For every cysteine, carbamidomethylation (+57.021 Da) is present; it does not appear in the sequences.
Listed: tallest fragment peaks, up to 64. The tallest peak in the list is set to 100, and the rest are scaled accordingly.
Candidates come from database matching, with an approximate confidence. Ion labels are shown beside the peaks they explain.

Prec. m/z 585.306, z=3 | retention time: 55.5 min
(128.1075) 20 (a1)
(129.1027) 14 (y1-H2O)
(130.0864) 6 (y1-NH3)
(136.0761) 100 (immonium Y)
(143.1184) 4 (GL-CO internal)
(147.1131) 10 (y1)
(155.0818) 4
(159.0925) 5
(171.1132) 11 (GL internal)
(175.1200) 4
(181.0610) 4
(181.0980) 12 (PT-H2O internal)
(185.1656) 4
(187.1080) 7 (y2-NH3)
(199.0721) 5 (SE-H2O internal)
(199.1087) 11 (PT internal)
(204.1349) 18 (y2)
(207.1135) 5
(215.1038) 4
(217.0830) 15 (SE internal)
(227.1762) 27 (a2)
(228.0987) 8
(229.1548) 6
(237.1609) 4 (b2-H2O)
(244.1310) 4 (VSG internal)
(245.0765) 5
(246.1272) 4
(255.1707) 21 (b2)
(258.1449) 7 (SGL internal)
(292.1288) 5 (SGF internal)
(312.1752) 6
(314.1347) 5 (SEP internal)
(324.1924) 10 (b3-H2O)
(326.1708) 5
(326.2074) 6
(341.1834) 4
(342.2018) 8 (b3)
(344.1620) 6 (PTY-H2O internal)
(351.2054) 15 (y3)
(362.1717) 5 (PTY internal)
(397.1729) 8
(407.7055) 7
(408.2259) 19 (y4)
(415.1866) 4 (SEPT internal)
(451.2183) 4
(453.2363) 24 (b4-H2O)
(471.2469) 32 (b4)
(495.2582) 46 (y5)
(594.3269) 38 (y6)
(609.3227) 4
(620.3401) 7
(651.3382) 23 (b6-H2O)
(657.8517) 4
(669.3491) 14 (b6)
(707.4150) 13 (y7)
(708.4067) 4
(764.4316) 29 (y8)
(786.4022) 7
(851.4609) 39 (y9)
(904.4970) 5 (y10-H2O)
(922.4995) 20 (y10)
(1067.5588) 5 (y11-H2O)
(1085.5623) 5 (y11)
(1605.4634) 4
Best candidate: [Acetyl]-LVSEPTYASGLVSGFGK (0.85)
Modifications: acetylation on the N-terminus; Chemical formula: C80H124N18O26; Calculated monoisotopic mass: 1752.8934 Da; Bonds covered: 14 of 16; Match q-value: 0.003; Protein's organism: Gibberella zeae

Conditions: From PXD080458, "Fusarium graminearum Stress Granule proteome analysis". The sample material stems from Fusarium graminearum. Recorded for this sample: extract: stress granule-enriched fraction. Enzymatic digestion was performed using trypsin. The experiment used Q Exactive as its mass spectrometer.